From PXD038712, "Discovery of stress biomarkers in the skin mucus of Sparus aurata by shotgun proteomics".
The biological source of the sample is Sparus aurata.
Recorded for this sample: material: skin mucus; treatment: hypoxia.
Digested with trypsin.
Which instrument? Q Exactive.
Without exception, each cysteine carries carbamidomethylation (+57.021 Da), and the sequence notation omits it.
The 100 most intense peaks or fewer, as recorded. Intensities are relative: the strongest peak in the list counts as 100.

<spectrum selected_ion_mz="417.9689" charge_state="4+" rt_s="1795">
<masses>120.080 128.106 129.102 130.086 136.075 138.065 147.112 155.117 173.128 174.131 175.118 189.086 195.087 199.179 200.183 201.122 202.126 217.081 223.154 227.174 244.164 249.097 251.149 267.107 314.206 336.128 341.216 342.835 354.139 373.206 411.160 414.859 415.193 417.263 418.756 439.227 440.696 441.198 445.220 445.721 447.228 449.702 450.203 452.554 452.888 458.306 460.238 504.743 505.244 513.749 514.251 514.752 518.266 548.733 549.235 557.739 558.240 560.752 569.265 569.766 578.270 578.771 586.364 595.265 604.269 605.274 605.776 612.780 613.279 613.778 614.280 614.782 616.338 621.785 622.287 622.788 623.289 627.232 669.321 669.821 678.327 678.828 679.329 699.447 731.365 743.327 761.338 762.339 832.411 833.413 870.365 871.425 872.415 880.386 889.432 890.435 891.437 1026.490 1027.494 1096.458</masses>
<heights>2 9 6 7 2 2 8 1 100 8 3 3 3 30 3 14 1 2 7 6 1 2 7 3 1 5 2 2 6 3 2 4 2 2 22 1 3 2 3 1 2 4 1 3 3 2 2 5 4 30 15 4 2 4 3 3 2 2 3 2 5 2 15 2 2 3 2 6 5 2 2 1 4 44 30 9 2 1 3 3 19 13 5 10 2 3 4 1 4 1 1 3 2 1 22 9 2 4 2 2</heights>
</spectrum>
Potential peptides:
1. SIIISEHGTDRSPEK	very high, 99%
Modifications: none | Theoretical neutral mass: 1667.8479 Da | Precursor mass error: -0.8 ppm | Explained intensity: 78% | Cleavages seen: 12 of 14 | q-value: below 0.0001 | Protein match: Inositol-1-monophosphatase (LOC115570187, A0A671WEN1) | Location: 160-174 | Protein's organism: Sparus aurata | Observed mass: 1667.846 Da | Order not fixed by the main ion series: S1-I2, P13-E14
Interpreted peaks:
| m/z | ion |
|---|---|
| 129.102 | y1-H2O |
| 130.086 | y1-NH3 |
| 147.112 | y1 |
| 173.128 | a2 |
| 174.131 | a2 M+1 |
| 189.086 | internal SE-CO |
| 195.087 | internal HG |
| 199.179 | internal II-CO |
| 200.183 | internal II-CO M+1 |
| 201.122 | b2 |
| 202.126 | b2 M+1 |
| 217.081 | internal SE |
| 227.174 | internal II |
| 249.097 | internal EH-H2O |
| 267.107 | internal EH |
| 314.206 | b3 |
| 336.128 | internal SEH-H2O |
| 342.835 | y9+++ |
| 354.139 | internal SEH |
| 373.206 | y3 |
| 411.160 | internal SEHG |
| 414.859 | y11+++ |
| 415.193 | y11+++ M+1 |
| 445.220 | y8++ |
| 445.721 | y8++ M+1 |
| 452.554 | y12+++ |
| 452.888 | y12+++ M+1 |
| 460.238 | y4 |
| 504.743 | y9-H2O++ |
| 505.244 | y9-H2O++ M+1 |
| 513.749 | y9++ |
| 514.251 | y9++ M+1 |
| 514.752 | y9++ M+2 |
| 569.265 | y10-H2O++ |
| 569.766 | y10-H2O++ M+1 |
| 578.270 | y10++ |
| 578.771 | y10++ M+1 |
| 612.780 | y11-H2O++ |
| 613.279 | y11-H2O++ M+1 |
| 613.778 | y11-H2O++ M+2 |
| 614.280 | y11-H2O++ M+3 |
| 616.338 | y5 |
| 621.785 | y11++ |
| 622.287 | y11++ M+1 |
| 622.788 | y11++ M+2 |
| 623.289 | y11++ M+3 |
| 669.321 | y12-H2O++ |
| 669.821 | y12-H2O++ M+1 |
| 678.327 | y12++ |
| 678.828 | y12++ M+1 |
| 679.329 | y12++ M+2 |
| 731.365 | y6 |
| 832.411 | y7 |
| 833.413 | y7 M+1 |
| 871.425 | y8-H2O |
| 889.432 | y8 |
| 890.435 | y8 M+1 |
| 891.437 | y8 M+2 |
| 1026.490 | y9 |
| 1027.494 | y9 M+1 |